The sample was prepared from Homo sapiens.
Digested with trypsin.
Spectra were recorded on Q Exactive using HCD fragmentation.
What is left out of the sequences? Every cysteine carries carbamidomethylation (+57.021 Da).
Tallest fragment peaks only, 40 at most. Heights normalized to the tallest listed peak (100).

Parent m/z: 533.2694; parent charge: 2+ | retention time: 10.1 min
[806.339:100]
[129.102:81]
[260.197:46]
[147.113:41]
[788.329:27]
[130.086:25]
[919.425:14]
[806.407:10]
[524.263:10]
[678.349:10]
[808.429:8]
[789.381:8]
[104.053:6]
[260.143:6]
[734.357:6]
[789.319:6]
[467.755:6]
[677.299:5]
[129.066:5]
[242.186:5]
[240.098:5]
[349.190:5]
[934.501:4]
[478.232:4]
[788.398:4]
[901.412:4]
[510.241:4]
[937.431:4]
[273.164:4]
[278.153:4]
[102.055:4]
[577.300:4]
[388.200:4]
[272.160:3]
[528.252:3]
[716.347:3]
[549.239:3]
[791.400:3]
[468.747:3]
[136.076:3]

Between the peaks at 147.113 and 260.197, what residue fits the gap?
A difference of 113.084 is observed; it matches leucine or isoleucine (L/I), residue mass 113.084.

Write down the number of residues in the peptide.
A total of 8 residues.

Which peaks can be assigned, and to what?
y1 +K	147.11
y2 +L	260.20
y6	808.43
y7++ +Q	468.75
b4	528.25
b6 +YD	806.34
b7 +L	919.43
y1-H2O	129.10
y1-NH3	130.09
y2-H2O	242.19
y6-NH3	791.40
b2-H2O	240.10
b4-H2O	510.24
b6-H2O	788.33
b6-NH3	789.32
b7-H2O	901.41
a1	102.06
prec-H2O++	524.26
int NRYD	549.24
imm. Y	136.08

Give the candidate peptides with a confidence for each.
EQNRYDLK (prob. 99%)